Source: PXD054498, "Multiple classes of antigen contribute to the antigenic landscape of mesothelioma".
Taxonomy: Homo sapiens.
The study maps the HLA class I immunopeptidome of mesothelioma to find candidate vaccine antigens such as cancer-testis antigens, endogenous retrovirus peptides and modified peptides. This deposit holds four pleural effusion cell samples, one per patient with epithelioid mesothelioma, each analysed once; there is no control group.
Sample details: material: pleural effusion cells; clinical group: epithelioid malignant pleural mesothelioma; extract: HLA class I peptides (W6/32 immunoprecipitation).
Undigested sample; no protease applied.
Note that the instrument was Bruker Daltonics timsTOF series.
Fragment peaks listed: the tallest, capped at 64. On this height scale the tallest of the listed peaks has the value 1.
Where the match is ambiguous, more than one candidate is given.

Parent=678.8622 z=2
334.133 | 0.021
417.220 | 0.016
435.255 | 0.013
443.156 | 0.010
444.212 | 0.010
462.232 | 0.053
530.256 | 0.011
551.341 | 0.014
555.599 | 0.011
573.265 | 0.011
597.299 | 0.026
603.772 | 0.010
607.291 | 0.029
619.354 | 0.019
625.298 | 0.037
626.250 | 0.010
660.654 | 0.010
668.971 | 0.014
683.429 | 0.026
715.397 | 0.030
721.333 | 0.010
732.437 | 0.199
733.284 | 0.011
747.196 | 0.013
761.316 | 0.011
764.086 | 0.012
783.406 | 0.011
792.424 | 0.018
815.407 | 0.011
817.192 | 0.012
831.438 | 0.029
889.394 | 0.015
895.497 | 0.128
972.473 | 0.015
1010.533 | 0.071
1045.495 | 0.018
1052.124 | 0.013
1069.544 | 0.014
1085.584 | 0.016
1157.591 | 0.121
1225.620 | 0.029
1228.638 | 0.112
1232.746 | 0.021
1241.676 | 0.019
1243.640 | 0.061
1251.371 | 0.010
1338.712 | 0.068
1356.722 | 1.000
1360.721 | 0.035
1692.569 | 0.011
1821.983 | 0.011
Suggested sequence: KAFDYPSLFRI
P(correct): 99%
Lower-ranked matches: nothing close
Modified residues: none | Chemical formula: C66H97N15O16 | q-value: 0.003 | Protein's organism: Homo sapiens | Precursor neutral mass: 1355.710 Da
Matched peaks: {"precursor": 1356.72, "y6": 732.44, "y7": 895.50, "y9": 1157.59, "y10": 1228.64, "y8": 1010.53, "b4": 462.23, "b5": 625.30, "y6-NH3": 715.40, "b10": 1225.62, "b5-H2O": 607.29, "a5": 597.30, "internal-AFD": 334.13, "b9": 1069.54, "y3": 435.26, "b4-H2O": 444.21}